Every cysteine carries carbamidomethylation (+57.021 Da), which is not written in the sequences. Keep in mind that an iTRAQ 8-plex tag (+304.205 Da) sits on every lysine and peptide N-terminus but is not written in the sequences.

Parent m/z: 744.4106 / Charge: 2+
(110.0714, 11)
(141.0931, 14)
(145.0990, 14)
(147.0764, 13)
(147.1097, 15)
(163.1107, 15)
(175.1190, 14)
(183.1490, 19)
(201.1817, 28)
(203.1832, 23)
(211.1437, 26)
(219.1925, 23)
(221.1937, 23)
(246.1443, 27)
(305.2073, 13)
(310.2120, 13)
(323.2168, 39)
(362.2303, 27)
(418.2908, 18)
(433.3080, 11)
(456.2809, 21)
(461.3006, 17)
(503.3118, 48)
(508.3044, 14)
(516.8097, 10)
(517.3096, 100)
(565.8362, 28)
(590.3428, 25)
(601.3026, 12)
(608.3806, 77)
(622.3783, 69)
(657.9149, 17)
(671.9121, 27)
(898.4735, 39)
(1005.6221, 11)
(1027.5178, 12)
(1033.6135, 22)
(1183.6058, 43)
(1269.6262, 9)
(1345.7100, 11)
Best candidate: GVEPLSPGSQGR
Confidence: 0.90
Modifications: only the fixed ones
Molecular formula: C56[13C]7H106N19[15N]O21
Monoisotopic mass: 1486.8047 Da
Precursor error: +1.3 ppm
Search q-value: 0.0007
Protein match: Uncharacterized protein (C7M84_001777, A0A3R7PQK0)
Protein positions: 191-202
Species: Penaeus vannamei
Residues the ladder does not order: P4-S6, P7-G11
Marked peaks: 175.1190 [y1]; 601.3026 [y6]; 898.4735 [y9]; 1027.5178 [y10]; 362.2303 [b1]; 461.3006 [b2]; 590.3428 [b3]; 433.3080 [a2]

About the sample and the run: organism=Penaeus vannamei. Conditions of this sample: material: hepatopancreas; treatment: white spot syndrome virus infection; time: 12 h post infection. The digesting enzyme was trypsin. Acquisition was done on Q Exactive HF.